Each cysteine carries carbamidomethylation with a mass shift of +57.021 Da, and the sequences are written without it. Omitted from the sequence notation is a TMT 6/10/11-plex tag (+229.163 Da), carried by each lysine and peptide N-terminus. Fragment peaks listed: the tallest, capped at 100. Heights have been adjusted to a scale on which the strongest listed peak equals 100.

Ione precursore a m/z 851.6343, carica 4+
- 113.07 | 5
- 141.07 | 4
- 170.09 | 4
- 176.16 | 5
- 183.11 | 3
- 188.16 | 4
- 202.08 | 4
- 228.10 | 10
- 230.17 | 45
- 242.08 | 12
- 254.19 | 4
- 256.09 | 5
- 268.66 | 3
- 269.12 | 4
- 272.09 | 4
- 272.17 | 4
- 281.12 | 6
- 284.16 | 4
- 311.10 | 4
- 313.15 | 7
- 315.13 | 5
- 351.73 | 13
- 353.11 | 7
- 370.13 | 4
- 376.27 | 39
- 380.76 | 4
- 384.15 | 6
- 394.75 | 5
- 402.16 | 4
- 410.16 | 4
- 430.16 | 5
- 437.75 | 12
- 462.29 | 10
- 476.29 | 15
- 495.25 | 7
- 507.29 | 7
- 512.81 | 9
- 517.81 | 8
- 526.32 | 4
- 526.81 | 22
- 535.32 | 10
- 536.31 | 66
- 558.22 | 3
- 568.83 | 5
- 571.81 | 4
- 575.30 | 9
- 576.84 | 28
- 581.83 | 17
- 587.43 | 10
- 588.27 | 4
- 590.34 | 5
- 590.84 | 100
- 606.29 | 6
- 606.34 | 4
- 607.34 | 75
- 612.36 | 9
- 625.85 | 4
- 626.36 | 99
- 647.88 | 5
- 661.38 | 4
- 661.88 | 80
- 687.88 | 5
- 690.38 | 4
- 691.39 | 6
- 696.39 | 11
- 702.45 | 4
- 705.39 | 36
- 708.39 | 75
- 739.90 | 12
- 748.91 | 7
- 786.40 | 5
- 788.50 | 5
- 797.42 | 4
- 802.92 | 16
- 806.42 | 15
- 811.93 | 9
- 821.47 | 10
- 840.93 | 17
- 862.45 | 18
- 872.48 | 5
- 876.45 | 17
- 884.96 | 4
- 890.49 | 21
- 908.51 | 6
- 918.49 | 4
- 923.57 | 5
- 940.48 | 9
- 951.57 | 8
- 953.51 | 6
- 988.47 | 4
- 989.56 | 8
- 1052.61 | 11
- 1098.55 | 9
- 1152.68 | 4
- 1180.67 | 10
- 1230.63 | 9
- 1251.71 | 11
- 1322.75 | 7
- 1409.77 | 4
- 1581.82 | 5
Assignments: 376.27 y1, 536.31 y2, 268.66 y2²⁺, 607.34 y3, 708.39 y4, 821.47 y5, 988.47 y6, 587.43 b1, 788.50 b4, 394.75 b4²⁺, 951.57 b5, 476.29 b5²⁺, 1052.61 b6, 526.81 b6²⁺, 1180.67 b7, 590.84 b7²⁺, 1251.71 b8, 626.36 b8²⁺, 1322.75 b9, 661.88 b9²⁺, 1409.77 b10, 705.39 b10²⁺, 748.91 b11²⁺, 806.42 b12²⁺, 690.38 y4-H2O, 890.49 y6-H3PO4, 989.56 y7-H3PO4, 517.81 b6-H2O²⁺, 581.83 b7-H2O²⁺, 696.39 b10-H2O²⁺, 739.90 b11-H2O²⁺, 797.42 b12-H2O²⁺, 840.93 b13-H3PO4²⁺, 876.45 b14-H3PO4²⁺, 940.48 b15-H3PO4²⁺, 923.57 a5, 1152.68 a7, 202.08 int. GGS, 230.17 tag ion
Interpretation: KGGSYTQAASSDS[Phospho]AQGS[Phospho]DVS[Phospho]LTACK (85%); or KGGSYTQAASS[Phospho]DSAQGS[Phospho]DVS[Phospho]LTACK (10%)
Modifications: phosphorylation on S13, phosphorylation on S17 and phosphorylation on S20; Chemical formula: C123[13C]12H225N33[15N]3O57P3S; Calculated monoisotopic mass: 3402.5061 Da; Intensity explained: 69%; Cleavages seen: 16 of 24; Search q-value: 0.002; From protein: HLA class I histocompatibility antigen, A alpha chain (HLA-A, P04439); Position in protein: 340-364; Taxon: Homo sapiens; Measured neutral mass: 3402.508 Da

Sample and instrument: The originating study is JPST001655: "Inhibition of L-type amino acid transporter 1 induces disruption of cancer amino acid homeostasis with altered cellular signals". The sample was obtained from Homo sapiens. Experimental condition: material: biliary tract cancer cells; strain: KKU-213; time: 30 min; extract: Fe(III)-IMAC phosphopeptide enrichment. Protein digestion was performed with trypsin. Measured on Q Exactive.